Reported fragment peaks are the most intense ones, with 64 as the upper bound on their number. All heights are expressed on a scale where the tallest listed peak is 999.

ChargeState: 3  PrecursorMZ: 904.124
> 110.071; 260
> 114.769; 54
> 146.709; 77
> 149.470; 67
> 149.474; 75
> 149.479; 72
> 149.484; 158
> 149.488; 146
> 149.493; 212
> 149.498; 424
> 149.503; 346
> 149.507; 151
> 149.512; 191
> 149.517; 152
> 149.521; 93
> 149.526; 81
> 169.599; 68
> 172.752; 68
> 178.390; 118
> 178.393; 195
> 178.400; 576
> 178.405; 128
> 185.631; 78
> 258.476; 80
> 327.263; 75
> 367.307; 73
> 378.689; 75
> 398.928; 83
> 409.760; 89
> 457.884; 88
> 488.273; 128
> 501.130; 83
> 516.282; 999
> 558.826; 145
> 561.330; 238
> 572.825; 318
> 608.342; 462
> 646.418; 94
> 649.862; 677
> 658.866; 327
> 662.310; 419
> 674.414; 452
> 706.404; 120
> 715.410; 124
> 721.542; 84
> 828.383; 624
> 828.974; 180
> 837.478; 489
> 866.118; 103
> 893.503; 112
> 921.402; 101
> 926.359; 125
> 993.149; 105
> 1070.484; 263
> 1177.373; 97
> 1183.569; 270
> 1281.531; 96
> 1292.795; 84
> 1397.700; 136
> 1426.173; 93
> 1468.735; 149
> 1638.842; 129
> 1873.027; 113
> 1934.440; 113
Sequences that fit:
#1 (+304.21)-QGAIYHGLATLLNQPS(+79.97)PMMQR (prob. 99%)
Theoretical neutral mass: 2709.3457 Da | Bonds covered: 11 of 20 | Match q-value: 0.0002 | Species: Homo sapiens | Measured neutral mass: 2709.350 Da | Order taken from the database: Q1-A3, H6-G7, L12-N13, P15-S16, P17-R21
Ion assignments: H immonium = 110.071; b7++ = 516.282; b3+ = 561.330; b8++ = 572.825; b9++ = 608.342; a4+ = 646.418; b10-H2O++ = 649.862; b10++ = 658.866; y5+ = 662.310; b4+ = 674.414; b11-H2O++ = 706.404; b11++ = 715.410; y7-H3PO4+ = 828.383; b13++ = 828.974; b5+ = 837.478; y7+ = 926.359; y9-H3PO4+ = 1070.484; y10-H3PO4+ = 1183.569; y12-H3PO4+ = 1397.700; y13-H3PO4+ = 1468.735; y15-H3PO4+ = 1638.842

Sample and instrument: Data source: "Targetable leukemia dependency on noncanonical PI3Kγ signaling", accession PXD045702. Material from Homo sapiens was analysed. The sample: extract: phosphopeptide enrichment (Fe-NTA). The peptides result from digestion with trypsin. Spectra from Orbitrap Fusion Lumos, fragmentation method HCD.